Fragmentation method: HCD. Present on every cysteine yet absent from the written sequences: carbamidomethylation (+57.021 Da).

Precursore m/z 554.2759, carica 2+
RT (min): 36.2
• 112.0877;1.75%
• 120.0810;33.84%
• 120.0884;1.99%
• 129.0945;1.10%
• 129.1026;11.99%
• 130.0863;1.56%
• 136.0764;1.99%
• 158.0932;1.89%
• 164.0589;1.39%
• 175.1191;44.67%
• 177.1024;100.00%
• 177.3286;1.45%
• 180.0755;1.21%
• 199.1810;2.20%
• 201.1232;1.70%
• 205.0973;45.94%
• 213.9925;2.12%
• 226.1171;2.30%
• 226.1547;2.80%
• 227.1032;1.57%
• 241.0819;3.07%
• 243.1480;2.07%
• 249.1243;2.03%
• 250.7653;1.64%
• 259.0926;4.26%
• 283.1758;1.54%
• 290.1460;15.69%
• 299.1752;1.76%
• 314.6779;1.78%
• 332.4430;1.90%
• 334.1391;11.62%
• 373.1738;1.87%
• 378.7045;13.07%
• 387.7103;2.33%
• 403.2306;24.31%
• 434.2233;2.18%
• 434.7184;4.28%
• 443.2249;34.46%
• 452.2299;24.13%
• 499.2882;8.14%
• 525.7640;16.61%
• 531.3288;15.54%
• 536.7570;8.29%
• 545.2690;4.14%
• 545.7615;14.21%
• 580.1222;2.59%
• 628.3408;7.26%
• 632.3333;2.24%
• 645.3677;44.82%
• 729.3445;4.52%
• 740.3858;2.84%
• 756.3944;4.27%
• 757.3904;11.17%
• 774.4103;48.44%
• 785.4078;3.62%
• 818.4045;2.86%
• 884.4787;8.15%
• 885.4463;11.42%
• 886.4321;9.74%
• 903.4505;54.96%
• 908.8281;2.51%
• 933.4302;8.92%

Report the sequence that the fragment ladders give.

The neutral mass calculated from the precursor m/z 554.2759 and charge 2+ is 1106.537 Da.

y series, C-terminal residue first, counted from water plus a proton (19.018):
y1 175.1191: +156.1013 = R
y2 290.1460: +115.0269 = D
y3 403.2306: +113.0846 = L/I
y4 531.3288: +128.0982 = K
y5 645.3677: +114.0389 = N
y6 774.4103: +129.0426 = E
y7 903.4505: +129.0402 = E
Step from the final y ion to the whole peptide (MH+): 204.09 = possibly F + G (order not shown)

For the b series, read from the N-terminus and start from a proton (1.007):
b2 205.0973: +204.0900 = possibly F + G (order not shown)
b3 334.1391: +129.0418 = E
b(n) 818.4045: +484.2654 = an unread stretch
b(n) 933.4302: +115.0257 = D
From the last b ion up to MH+ less water: 156.10 = R

Partial sequence: [gap 204.0900]EENKLDR. L = Leu or Ile.

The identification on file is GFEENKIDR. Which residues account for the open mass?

Gap 204.0900 -> GF (204.090)
The peptide's calculated mass is 1106.536 Da.

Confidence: 0.99
Annotated peaks: R-NH3 immonium 112.0877 | F immonium 120.0810 | y1-NH3 158.0932 | y1 175.1191 | a2 177.1024 | b2 205.0973 | EE-H2O internal 241.0819 | EE internal 259.0926 | y2 290.1460 | y5-NH3²⁺ 314.6779 | b3 334.1391 | y6-H2O²⁺ 378.7045 | y6²⁺ 387.7103 | y3 403.2306 | y7-H2O²⁺ 443.2249 | y7²⁺ 452.2299 | y8²⁺ 525.7640 | y4 531.3288 | p-H2O²⁺ 545.2690 | p-NH3²⁺ 545.7615 | y5-NH3 628.3408 | y5 645.3677 | y6-H2O 756.3944 | y6-NH3 757.3904 | y6 774.4103 | b7 818.4045 | y7-H2O 885.4463 | y7-NH3 886.4321 | y7 903.4505 | b8 933.4302